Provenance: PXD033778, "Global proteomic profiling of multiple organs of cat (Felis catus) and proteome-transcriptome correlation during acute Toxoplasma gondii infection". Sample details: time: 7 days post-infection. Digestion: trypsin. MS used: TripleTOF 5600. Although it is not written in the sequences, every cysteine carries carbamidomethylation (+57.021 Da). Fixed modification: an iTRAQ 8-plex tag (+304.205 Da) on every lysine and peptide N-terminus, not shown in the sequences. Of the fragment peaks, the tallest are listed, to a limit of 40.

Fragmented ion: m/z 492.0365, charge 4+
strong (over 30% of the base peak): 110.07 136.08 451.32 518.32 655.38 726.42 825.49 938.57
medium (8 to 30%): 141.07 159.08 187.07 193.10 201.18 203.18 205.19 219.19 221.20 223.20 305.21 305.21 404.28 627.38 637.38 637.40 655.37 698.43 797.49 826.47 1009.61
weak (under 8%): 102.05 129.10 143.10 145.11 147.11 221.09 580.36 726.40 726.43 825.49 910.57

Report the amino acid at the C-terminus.
That is lysine (K).

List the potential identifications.
VNHAVLAVGYGEK
Confidence: 99%
Close rivals: -

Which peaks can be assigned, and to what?
102.05: imm E; 110.07: imm H; 136.08: imm Y; 159.08: int GE-CO; 187.07: int GE; 221.09: int GY; 305.21: whole tag; 404.28: b1+; 451.32: y1+; 518.32: b2+; 580.36: y2+; 627.38: a3+; 637.38: y3+; 655.38: b3+; 698.43: a4+; 726.42: b4+; 797.49: a5+; 825.49: b5+; 910.57: a6+; 938.57: b6+; 1009.61: b7+

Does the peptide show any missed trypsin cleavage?
No missed cleavages.

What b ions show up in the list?
b1, b2, b3, b4, b5, b6 and b7.